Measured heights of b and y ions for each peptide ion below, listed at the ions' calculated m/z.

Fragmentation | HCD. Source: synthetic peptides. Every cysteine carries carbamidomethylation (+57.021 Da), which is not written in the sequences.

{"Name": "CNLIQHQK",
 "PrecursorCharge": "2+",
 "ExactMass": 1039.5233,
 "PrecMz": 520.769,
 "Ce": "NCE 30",
 "peaks": [[147.113, 0.36, "y1"], [275.081, 1.00, "b2"], [275.171, 0.13, "y2"], [383.732, 0.07, "y6++"], [388.165, 0.79, "b3"], [412.230, 0.41, "y3"], [440.754, 0.09, "y7++"], [501.249, 0.09, "b4"], [540.289, 0.42, "y4"], [653.373, 0.73, "y5"], [766.457, 0.54, "y6"], [880.500, 0.10, "y7"], [894.425, 0.09, "b7"]]}

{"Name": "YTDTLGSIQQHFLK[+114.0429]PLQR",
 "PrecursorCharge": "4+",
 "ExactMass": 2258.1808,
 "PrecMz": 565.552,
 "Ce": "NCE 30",
 "peaks": [[175.119, 0.08, "y1"], [257.161, 0.11, "y4++"], [265.118, 0.19, "b2"], [303.178, 0.07, "y2"], [378.230, 0.06, "y5++"], [380.145, 0.06, "b3"], [416.262, 0.07, "y3"], [481.193, 0.15, "b4"], [508.306, 0.04, "y7++"], [513.314, 1.00, "y4"], [555.978, 0.05, "y13+++"], [576.835, 0.15, "y8++"], [593.672, 0.06, "y14+++"], [594.277, 0.03, "b5"], [640.865, 0.06, "y9++"], [651.298, 0.05, "b6"], [704.894, 0.22, "y10++"], [738.330, 0.05, "b7"], [755.452, 0.19, "y5"], [761.436, 0.17, "y11++"], [804.952, 0.18, "y12++"], [833.463, 0.81, "y13++"], [868.536, 0.10, "y6"], [890.005, 0.20, "y14++"], [940.529, 0.05, "y15++"], [1015.605, 0.10, "y7"], [1152.664, 0.05, "y8"]]}

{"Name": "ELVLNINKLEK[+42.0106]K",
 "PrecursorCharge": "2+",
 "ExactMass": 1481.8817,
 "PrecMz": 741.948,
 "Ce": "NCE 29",
 "peaks": [[147.113, 0.21, "y1"], [243.134, 0.99, "b2"], [317.218, 0.55, "y2"], [342.202, 0.63, "b3"], [446.261, 0.17, "y3"], [455.286, 0.10, "b4"], [457.787, 0.03, "y7++"], [514.809, 0.20, "y8++"], [559.345, 0.20, "y4"], [569.329, 0.12, "b5"], [571.351, 0.83, "y9++"], [620.885, 0.84, "y10++"], [677.427, 0.22, "y11++"], [682.413, 0.13, "b6"], [687.440, 0.11, "y5"], [801.483, 0.62, "y6"], [914.567, 0.44, "y7"], [924.551, 0.06, "b8"], [1028.610, 1.00, "y8"], [1037.635, 0.11, "b9"], [1141.694, 0.86, "y9"], [1166.678, 0.25, "b10"], [1240.762, 0.27, "y10"], [1336.783, 0.10, "b11"]]}

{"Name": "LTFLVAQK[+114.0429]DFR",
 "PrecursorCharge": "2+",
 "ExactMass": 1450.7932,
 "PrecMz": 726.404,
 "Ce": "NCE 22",
 "peaks": [[175.119, 0.02, "y1"], [322.187, 0.02, "y2"], [362.207, 0.02, "b3"], [437.214, 0.01, "y3"], [475.292, 0.02, "b4"], [574.360, 0.02, "b5"], [619.338, 1.00, "y9++"], [679.352, 0.01, "y4"], [807.411, 0.03, "y5"], [878.448, 0.09, "y6"], [977.516, 0.05, "y7"], [1090.600, 0.02, "y8"], [1130.620, 0.01, "b9"]]}

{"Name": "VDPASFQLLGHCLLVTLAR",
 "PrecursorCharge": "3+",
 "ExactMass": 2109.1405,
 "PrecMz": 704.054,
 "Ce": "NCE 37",
 "peaks": [[175.119, 0.32, "y1"], [215.103, 0.22, "b2"], [246.156, 0.10, "y2"], [359.240, 0.07, "y3"], [383.193, 0.04, "b4"], [460.288, 0.37, "y4"], [541.811, 0.22, "y9++"], [559.356, 0.42, "y5"], [570.321, 0.17, "y10++"], [626.863, 0.16, "y11++"], [672.440, 0.48, "y6"], [683.405, 0.13, "y12++"], [747.435, 0.05, "y13++"], [785.524, 0.42, "y7"], [820.969, 0.15, "y14++"], [864.485, 0.27, "y15++"], [876.461, 0.04, "b16++"], [900.003, 0.22, "y16++"], [945.555, 0.73, "y8"], [948.530, 0.11, "y17++"], [1082.614, 0.27, "y9"], [1139.635, 1.00, "y10"], [1252.719, 0.50, "y11"], [1365.803, 0.18, "y12"], [1493.862, 0.06, "y13"]]}

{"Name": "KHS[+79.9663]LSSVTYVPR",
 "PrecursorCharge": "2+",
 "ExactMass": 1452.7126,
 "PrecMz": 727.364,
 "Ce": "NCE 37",
 "peaks": [[175.119, 0.35, "y1"], [266.161, 0.55, "b2"], [272.172, 0.40, "y2"], [371.240, 0.11, "y3"], [534.303, 0.13, "y4"], [635.351, 0.18, "y5"], [663.316, 0.17, "y11++"], [734.420, 0.15, "y6"], [821.452, 0.28, "y7"], [908.484, 0.70, "y8"], [1021.568, 1.00, "y9"], [1188.566, 0.10, "y10"]]}

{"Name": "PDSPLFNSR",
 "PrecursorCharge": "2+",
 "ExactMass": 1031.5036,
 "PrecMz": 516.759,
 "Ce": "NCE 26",
 "peaks": [[175.119, 0.02, "y1"], [213.087, 0.65, "b2"], [262.151, 0.04, "y2"], [300.119, 0.55, "b3"], [367.203, 0.22, "y6++"], [376.194, 0.12, "y3"], [397.172, 0.01, "b4"], [410.719, 0.22, "y7++"], [510.256, 0.04, "b5"], [523.262, 0.34, "y4"], [636.346, 0.22, "y5"], [657.324, 0.02, "b6"], [733.399, 1.00, "y6"], [820.431, 0.83, "y7"], [935.458, 0.52, "y8"]]}

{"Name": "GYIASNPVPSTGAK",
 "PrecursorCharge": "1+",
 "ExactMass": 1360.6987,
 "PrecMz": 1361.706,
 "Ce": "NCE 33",
 "peaks": [[221.092, 0.03, "b2"], [275.171, 0.05, "y3"], [334.176, 0.08, "b3"], [376.219, 0.07, "y4"], [405.213, 0.05, "b4"], [463.251, 0.04, "y5"], [492.245, 0.02, "b5"], [560.304, 1.00, "y6"], [606.288, 0.02, "b6"], [659.372, 0.02, "y7"], [703.341, 0.02, "b7"], [756.425, 0.23, "y8"], [802.409, 0.03, "b8"], [870.468, 0.04, "y9"], [957.500, 0.02, "y10"], [1028.537, 0.02, "y11"]]}

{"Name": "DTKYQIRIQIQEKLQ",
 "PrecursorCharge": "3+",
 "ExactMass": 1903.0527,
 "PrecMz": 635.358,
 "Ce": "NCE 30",
 "peaks": [[147.076, 0.57, "y1"], [217.082, 0.07, "b2"], [260.160, 0.29, "y2"], [345.177, 0.05, "b3"], [388.255, 0.10, "y3"], [453.246, 0.02, "b7++"], [508.240, 0.12, "b4"], [517.298, 0.07, "y4"], [573.817, 0.05, "b9++"], [578.346, 0.14, "y9++"], [630.359, 0.17, "b10++"], [634.888, 0.21, "y10++"], [645.357, 0.07, "y5"], [694.388, 0.07, "b11++"], [698.917, 0.45, "y11++"], [749.383, 0.02, "b6"], [758.441, 0.07, "y6"], [758.910, 0.17, "b12++"], [780.449, 1.00, "y12++"], [822.957, 0.14, "b13++"], [844.496, 0.19, "y13++"], [879.499, 0.17, "b14++"]]}